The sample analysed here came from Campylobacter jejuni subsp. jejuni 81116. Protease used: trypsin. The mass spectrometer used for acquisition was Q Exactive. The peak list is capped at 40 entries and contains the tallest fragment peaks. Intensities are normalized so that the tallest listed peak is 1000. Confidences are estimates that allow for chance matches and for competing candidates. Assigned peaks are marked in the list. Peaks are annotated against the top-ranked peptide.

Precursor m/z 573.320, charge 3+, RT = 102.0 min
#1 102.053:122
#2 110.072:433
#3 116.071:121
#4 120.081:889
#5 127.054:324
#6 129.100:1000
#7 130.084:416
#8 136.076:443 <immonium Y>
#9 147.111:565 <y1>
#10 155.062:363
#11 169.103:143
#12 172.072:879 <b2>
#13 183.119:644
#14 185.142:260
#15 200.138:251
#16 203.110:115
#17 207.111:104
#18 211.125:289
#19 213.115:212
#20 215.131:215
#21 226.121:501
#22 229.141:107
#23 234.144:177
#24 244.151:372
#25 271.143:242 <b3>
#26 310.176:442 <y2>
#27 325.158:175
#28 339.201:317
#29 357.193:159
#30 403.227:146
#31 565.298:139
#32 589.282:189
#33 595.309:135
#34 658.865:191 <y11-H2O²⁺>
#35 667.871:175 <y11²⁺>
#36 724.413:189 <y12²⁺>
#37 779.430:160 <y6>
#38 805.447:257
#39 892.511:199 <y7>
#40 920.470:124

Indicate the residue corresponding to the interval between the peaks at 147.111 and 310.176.
The two peaks differ by 163.065; this matches tyrosine (Y), residue mass 163.063.

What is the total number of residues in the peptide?
15 residues long.

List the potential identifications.
GNVIEANKLENLIYK
Confidence: 0.99
Next best: none close

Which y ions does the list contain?
y1, y2, y6, y7, y11 and y12.